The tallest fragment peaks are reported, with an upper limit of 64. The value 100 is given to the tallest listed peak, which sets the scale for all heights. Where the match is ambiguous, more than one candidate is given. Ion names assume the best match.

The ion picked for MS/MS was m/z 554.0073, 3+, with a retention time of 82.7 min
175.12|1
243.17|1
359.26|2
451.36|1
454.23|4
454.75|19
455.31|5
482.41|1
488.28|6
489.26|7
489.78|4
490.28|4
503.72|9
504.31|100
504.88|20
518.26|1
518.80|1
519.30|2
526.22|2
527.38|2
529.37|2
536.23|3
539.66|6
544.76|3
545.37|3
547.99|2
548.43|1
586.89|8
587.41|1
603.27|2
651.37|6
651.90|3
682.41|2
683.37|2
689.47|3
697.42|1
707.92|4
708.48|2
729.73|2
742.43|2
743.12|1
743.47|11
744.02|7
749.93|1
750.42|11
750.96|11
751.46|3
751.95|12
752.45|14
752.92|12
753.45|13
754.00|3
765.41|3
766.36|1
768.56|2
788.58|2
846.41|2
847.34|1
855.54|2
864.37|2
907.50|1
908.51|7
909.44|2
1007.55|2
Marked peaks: y3 359.26 | y4 488.28 | b2 519.30 | b8(2+) 586.89 | y5 603.27 | b9(2+) 651.37 | b4 689.47 | b10(2+) 707.92 | y6-NH3 742.43 | b11(2+) 743.47 | b5 788.58
Candidate sequences:
  (+304.21)-LTLGVIRDELAR [0.90]
Calculated monoisotopic mass: 1659.0004 Da; Share of listed intensity explained: 13%; Backbone bonds with an ion: 8 of 11; Measured neutral mass: 1659.000 Da; Order taken from the database: L1-T2, L3-G4, I6-R7

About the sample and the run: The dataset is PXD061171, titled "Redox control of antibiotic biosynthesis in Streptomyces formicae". Organism of origin: Streptomyces formicae. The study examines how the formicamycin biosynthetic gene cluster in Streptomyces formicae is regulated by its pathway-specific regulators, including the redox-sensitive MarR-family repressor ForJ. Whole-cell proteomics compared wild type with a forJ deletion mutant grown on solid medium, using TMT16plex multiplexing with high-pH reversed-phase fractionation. Experimental condition: material: whole-cell biomass; medium: SFM agar; time: 5 days growth. Digestion: trypsin. MS2 spectra: CID, acquired on Orbitrap Eclipse. The fragment scans are low resolution (about ±0.5 m/z).